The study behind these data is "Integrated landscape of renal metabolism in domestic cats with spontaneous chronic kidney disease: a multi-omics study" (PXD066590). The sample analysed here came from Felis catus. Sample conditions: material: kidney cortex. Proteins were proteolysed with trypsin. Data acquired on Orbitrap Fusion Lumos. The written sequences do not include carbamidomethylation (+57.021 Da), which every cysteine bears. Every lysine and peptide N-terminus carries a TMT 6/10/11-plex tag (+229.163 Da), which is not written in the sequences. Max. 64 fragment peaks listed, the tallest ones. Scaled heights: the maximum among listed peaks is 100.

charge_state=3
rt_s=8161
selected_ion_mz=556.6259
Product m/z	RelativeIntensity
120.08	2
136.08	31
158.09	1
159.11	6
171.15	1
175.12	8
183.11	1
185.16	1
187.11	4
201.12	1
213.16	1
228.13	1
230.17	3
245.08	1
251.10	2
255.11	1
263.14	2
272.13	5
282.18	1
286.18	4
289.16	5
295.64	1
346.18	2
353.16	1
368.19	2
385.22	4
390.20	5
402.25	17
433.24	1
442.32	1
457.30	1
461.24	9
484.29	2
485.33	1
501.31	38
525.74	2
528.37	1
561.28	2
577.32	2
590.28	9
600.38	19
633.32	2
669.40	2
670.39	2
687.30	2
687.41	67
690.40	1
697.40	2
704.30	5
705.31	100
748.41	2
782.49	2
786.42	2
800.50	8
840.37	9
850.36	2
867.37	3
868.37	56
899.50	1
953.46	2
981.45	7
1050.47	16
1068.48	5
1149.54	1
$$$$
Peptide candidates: {"CAEDYLSVVLNR": "secure"}
Modifications: only the fixed ones | Formula: C69[13C]4H119N18[15N]O23S | Precursor error: +0.4 ppm | Explained intensity: 91% | Bond coverage: 11 of 11 | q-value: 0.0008 | Taxon: Felis catus | Observed mass: 1666.856 Da | Specificity: one end was not made by the enzyme
Peak identities:
- 136.08: immonium Y
- 158.09: y1-NH3
- 159.11: int(SV-CO)
- 175.12: y1
- 183.11: int(LS-H2O)
- 185.16: int(VL-CO)
- 187.11: int(SV)
- 201.12: int(LS)
- 213.16: int(VL)
- 228.13: int(LN)
- 230.17: tag ion
- 245.08: int(ED)
- 272.13: y2-NH3
- 286.18: int(SVV)
- 289.16: y2
- 385.22: y3-NH3
- 390.20: b1
- 402.25: y3
- 433.24: a2
- 461.24: b2
- 484.29: y4-NH3
- 501.31: y4
- 590.28: b3
- 600.38: y5
- 669.40: y6-H2O
- 670.39: y6-NH3
- 687.30: b4-H2O
- 687.41: y6
- 705.31: b4
- 782.49: y7-H2O
- 800.50: y7
- 840.37: a5
- 850.36: b5-H2O
- 868.37: b5
- 953.46: a6
- 981.45: b6
- 1050.47: b7-H2O
- 1068.48: b7
- 1149.54: b8-H2O